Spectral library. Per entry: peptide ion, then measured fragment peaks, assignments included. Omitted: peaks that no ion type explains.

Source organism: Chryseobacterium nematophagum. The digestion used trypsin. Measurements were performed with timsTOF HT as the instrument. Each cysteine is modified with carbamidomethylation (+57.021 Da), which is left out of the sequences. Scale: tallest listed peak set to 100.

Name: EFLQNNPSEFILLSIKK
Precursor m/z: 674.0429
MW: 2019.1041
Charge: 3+
|MZ|intensity|assignment|
|-----|-----|-----|
|1274.7764|100|y(11)|
|701.4959|69|y(6)|
|1502.8597|62|y(13)|
|1612.9025|57|y(14)-H2O|
|1744.0035|40|y(15)|
|1388.8097|33|y(12)|
|475.3284|29|y(4)|
|588.4094|26|y(5)|
|961.6479|26|y(8)|
|814.5768|21|y(7)|
|686.4078|17|y(12)-NH3++|
|249.1239|16|a(2)|
|1630.9393|16|y(14)|
|357.1527|11|int QNN|
Confidence: almost certain